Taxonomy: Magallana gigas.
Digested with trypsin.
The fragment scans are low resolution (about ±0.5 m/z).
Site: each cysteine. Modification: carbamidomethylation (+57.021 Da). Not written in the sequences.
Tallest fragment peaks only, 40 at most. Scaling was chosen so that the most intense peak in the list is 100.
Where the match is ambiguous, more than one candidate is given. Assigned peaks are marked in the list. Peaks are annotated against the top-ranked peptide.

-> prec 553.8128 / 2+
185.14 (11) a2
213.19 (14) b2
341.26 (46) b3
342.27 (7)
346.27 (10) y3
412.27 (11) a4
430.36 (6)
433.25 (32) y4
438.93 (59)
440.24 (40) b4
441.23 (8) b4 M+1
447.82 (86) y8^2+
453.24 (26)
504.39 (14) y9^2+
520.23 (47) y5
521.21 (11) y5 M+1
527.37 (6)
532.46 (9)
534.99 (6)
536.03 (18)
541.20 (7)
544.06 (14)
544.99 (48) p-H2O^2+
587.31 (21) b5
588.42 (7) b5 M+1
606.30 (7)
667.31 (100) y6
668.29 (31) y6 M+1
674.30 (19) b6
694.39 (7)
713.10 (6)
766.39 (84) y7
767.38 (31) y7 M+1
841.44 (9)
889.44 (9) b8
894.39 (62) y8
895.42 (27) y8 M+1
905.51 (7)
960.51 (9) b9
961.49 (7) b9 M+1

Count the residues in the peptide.
Length: 10 residues.

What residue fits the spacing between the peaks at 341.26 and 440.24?
The gap amounts to 98.98; the matching residue is valine (V) at residue mass 99.07.

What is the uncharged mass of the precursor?
1105.611 Da, calculated as (m/z − 1.00728) × 2.

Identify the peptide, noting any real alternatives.
VLQVFSSQAK [almost certain]

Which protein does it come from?
FERM domain-containing protein 8 (CGI_10013978, K1QL55), residues 356 to 365 (shared; other genes: 2).

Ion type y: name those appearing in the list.
y3, y4, y5, y6, y7, y8 and y9.

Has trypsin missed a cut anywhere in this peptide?
Count: 0.

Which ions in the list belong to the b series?
b2, b3, b4, b5, b6, b8 and b9.